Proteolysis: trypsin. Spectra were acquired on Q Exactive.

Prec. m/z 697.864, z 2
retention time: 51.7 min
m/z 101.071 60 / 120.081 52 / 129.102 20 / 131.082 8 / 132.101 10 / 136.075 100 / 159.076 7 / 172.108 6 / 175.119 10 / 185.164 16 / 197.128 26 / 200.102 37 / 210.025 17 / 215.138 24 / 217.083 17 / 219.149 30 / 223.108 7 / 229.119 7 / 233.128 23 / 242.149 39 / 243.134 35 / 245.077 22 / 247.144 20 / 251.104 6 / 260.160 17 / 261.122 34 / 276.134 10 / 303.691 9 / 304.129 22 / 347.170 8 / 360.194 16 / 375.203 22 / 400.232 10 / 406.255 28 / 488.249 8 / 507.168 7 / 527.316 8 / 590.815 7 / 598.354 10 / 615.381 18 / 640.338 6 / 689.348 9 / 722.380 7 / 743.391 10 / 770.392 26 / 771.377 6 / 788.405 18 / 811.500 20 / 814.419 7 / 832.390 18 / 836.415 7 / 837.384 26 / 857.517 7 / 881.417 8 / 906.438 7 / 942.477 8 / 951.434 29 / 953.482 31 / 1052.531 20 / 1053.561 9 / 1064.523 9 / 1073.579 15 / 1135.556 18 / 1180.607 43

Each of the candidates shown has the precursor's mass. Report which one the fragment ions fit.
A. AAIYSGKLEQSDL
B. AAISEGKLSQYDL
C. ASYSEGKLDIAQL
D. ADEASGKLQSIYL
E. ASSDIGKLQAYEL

C (ASYSEGKLDIAQL). Number of matched b and y ions: 1 for A, 2 for B, 9 for C, 1 for D and 2 for E.

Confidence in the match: very strong
Peak annotations:
- 132.101: y1
- 260.160: y2
- 857.517: y8
- 1073.579: y10
- 159.076: b2
- 836.415: b8
- 951.434: b9
- 1064.523: b10
- 1135.556: b11
- 242.149: y2-H2O
- 243.134: y2-NH3
- 304.129: b3-H2O
- 131.082: a2
- 689.348: prec-NH3(2+)
- 101.071: imm Q
- 136.075: imm Y